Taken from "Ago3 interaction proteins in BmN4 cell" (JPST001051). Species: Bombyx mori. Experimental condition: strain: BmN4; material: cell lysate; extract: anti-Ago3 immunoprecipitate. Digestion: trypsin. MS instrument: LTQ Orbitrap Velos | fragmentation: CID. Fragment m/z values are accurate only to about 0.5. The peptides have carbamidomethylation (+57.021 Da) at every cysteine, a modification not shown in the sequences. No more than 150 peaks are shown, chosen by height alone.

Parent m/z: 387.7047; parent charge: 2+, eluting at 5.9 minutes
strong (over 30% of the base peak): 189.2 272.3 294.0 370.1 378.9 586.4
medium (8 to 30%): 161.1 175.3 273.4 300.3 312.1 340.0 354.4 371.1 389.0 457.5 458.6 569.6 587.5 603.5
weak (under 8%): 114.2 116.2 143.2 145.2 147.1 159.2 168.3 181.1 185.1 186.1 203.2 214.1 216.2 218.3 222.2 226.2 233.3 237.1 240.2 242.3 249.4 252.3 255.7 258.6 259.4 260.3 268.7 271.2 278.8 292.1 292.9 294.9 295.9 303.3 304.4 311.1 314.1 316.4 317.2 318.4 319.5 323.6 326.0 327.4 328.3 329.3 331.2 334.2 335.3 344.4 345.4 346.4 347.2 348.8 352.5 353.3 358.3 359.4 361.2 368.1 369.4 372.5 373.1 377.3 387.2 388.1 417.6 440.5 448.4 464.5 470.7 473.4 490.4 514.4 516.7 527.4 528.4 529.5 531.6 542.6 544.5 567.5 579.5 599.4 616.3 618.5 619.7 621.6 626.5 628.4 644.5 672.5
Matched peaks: y5 (586.4) | b2 (189.2) | y5^2 (294.0) | p-18^2 (378.9) | y4 (457.5) | y5 iso1 (587.5) | a2 (161.1) | b3-18 (300.3) | b6 (628.4) | y3 (358.3) | b5-17 (514.4)
Match: STEVNPK
Reliability: 90%
Modifications: none; Monoisotopic mass: 773.3919 Da; Error: +3.8 ppm; Matched intensity: 39%; Measured neutral mass: 773.395 Da; Order not fixed by the main ion series: S1-T2, N5-P6